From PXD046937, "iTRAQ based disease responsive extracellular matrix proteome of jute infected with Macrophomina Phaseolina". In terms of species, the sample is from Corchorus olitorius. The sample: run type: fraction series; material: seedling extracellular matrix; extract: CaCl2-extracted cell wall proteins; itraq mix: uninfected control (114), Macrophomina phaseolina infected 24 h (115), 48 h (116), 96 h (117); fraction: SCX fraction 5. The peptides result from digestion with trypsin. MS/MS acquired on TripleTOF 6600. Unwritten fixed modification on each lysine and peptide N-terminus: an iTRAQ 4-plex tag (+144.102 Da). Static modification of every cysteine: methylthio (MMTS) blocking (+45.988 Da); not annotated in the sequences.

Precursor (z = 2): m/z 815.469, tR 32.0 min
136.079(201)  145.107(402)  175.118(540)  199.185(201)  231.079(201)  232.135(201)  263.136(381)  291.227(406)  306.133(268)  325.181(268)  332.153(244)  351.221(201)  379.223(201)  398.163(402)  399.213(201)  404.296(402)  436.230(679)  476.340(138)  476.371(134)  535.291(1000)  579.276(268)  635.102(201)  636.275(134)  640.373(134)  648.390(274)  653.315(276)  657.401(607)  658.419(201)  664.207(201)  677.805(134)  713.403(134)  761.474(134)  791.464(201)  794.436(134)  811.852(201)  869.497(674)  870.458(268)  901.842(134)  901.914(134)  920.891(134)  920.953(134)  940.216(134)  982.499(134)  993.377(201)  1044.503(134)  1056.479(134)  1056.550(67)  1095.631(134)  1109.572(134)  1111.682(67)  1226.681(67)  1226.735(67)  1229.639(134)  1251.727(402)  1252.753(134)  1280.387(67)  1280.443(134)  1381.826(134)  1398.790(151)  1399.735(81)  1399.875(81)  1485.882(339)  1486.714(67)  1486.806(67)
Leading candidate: SFGVLIPDQGIALR
Confidence in the match: 99%
Other contenders: none found
Modified residues: only the fixed ones; Formula: C72[13C]3H124N19[15N]O20; Calculated mass: 1628.9372 Da; Species: Corchorus olitorius; Residues the ladder does not order: P7-D8, Q9-L13
Assignments: {"b4": 535.291, "b3": 436.230, "y8": 869.497, "y6": 657.401, "y1": 175.118, "tag ion": 145.107, "PDQG internal": 398.163, "y12": 1251.727, "b5": 648.390, "b1": 232.135, "a2": 351.221, "b2": 379.223, "y13": 1398.790, "y6-NH3": 640.373, "b6": 761.474, "y10": 1095.631, "y13-NH3": 1381.826}